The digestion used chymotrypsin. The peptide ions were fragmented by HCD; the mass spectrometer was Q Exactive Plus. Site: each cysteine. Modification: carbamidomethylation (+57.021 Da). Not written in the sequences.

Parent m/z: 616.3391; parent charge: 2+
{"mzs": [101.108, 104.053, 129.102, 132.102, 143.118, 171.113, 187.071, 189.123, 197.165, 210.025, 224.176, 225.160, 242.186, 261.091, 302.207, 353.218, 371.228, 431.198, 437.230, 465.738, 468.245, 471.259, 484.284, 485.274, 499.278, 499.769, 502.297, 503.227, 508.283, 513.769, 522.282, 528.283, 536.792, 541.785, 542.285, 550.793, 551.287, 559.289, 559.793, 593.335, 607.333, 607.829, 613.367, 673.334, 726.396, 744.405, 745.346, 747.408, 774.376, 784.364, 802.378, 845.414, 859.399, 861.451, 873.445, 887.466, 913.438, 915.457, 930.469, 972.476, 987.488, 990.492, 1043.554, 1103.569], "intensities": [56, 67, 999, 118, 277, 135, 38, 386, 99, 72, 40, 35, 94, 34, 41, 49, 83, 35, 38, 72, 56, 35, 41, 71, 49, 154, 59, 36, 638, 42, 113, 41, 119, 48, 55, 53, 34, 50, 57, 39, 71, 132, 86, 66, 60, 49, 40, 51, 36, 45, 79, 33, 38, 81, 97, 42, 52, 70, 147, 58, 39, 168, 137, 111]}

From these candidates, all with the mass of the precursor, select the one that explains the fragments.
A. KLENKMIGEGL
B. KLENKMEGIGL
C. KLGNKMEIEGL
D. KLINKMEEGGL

Answer: B, KLENKMEGIGL.

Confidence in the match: 0.99
Explained peaks:
| m/z | ion |
|---|---|
| 189.123 | y2 |
| 990.492 | y9 |
| 930.469 | b8 |
| 1043.554 | b9 |
| 171.113 | y2-H2O |
| 607.829 | p-NH3²⁺ |
| 132.102 | y1 |
| 522.282 | b9²⁺ |
| 1103.569 | y10 |
| 873.445 | b7 |
| 242.186 | b2 |
| 613.367 | b5 |
| 371.228 | b3 |
| 861.451 | y8 |
| 465.738 | b8²⁺ |
| 607.333 | p-H2O²⁺ |
| 485.274 | b4 |
| 104.053 | imm M |
| 726.396 | b6-H2O |
| 972.476 | y9-H2O |
| 468.245 | b4-NH3 |
| 101.108 | a1 |
| 542.285 | b10-H2O²⁺+i |
| 550.793 | b10²⁺ |
| 913.438 | b8-NH3 |
| 747.408 | y7 |
| 744.405 | b6 |
| 353.218 | b3-H2O |
| 541.785 | b10-H2O²⁺ |
| 513.769 | b9-NH3²⁺ |
| 302.207 | y3 |
| 224.176 | b2-H2O |
| 187.071 | internal-EG |
| 437.230 | b7²⁺ |
| 503.227 | internal-ENKM |
| 225.160 | b2-NH3 |
| 431.198 | internal-MEGI |
| 261.091 | internal-ME |